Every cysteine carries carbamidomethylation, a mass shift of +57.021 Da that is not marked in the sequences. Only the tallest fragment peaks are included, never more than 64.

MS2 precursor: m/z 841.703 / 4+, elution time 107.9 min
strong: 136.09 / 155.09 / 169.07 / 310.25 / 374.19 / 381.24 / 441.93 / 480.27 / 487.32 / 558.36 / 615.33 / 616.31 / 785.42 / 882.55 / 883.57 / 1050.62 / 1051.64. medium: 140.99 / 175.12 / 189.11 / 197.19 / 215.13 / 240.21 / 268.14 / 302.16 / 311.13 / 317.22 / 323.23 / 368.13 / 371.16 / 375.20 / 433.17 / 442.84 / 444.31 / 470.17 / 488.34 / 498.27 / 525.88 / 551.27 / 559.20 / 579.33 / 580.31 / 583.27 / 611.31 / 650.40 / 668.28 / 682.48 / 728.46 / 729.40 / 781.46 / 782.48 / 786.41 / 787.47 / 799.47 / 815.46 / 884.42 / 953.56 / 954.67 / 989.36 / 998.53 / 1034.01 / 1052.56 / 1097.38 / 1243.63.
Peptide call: MGLPVLAVVGYAQSFADGVHTSIPAPGLGALGAAR
Certainty: 0.99
Other candidates: none
Mods: none; Molecular formula: C152H243N41O43S; Matched intensity: 63%; Backbone bonds with an ion: 17 of 34; Source protein: Fatty acid synthase (MSMEI_4637, I7GCU8); Position in protein: 2831-2865; Measured neutral mass: 3362.783 Da
Fragment assignments: 136.09 imm. Y | 175.12 y1 | 189.11 b2 | 302.16 b3 | 317.22 y3 | 374.19 y4 | 375.20 y4 isotope | 381.24 b4-H2O | 441.93 y10²⁺ | 480.27 b5-H2O | 487.32 y5 | 488.34 y5 isotope | 498.27 b5 | 525.88 y12²⁺ | 558.36 y6 | 559.20 y6 isotope | 611.31 b6 or y20³⁺ | 615.33 y7 | 616.31 y7 isotope | 682.48 b7 | 728.46 y8 | 781.46 b8 | 782.48 b8 isotope | 785.42 y9 | 786.41 y9 isotope | 882.55 y10 | 953.56 y11 | 954.67 y11 isotope | 989.36 y31³⁺ or y21²⁺ | 1050.62 y12 | 1097.38 y23²⁺

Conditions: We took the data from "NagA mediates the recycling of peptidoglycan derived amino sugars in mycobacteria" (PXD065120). Sample species: Mycolicibacterium smegmatis. Experimental condition: material: whole cells; medium: Middlebrook 7H9; time: mid-exponential phase (OD600 0.8); genotype: nagA deletion mutant. Cleaved with trypsin. Note that the instrument was Orbitrap Fusion. Fragment m/z values are accurate only to about 0.5.